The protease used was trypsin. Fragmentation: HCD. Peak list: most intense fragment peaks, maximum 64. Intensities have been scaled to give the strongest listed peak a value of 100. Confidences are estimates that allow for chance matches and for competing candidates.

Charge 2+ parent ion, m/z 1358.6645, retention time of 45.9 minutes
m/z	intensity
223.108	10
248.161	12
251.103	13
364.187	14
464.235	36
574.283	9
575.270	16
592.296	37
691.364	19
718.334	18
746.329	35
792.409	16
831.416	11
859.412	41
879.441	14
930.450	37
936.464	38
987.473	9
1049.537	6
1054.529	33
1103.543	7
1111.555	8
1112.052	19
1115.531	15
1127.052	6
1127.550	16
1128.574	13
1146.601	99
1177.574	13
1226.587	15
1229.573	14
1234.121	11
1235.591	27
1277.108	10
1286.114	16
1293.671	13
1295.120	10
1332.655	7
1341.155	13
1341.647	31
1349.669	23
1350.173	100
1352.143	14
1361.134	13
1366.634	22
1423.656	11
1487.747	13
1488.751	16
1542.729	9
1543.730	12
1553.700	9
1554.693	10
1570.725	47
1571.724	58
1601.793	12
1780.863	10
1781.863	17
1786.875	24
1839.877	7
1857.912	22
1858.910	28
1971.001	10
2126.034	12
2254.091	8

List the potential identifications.
SYLMNHLAGQNHGFPLGSTVQSETK
Confidence: confident
Next best: -

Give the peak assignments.
y2 248.16 | y4 464.24 | y5 592.30 | y6 691.36 | y7 792.41 | y8 879.44 | y9 936.46 | y11 1146.60 | y12 1293.67 | y14 1487.75 | y15 1601.79 | y17 1786.88 | y18 1857.91 | y19 1971.00 | y20++ 1054.53 | y21++ 1111.56 | b2 251.10 | b3 364.19 | b6 746.33 | b7 859.41 | b8 930.45 | b9 987.47 | b10 1115.53 | b11 1229.57 | b12 1366.63 | b13 1423.66 | b14 1570.73 | b16 1780.86 | b21++ 1127.05 | y5-H2O 574.28 | y5-NH3 575.27 | b14-NH3 1553.70 | b24-NH3++ 1277.11 | a2 223.11 | a6 718.33 | a7 831.42 | a14 1542.73 | precursor-H2O++ 1349.67 | y21++ isotope 1112.05 | b21++ isotope 1127.55 | y14 isotope 1488.75 | a14 isotope 1543.73 | b14-NH3 isotope 1554.69 | b14 isotope 1571.72 | b16 isotope 1781.86 | y18 isotope 1858.91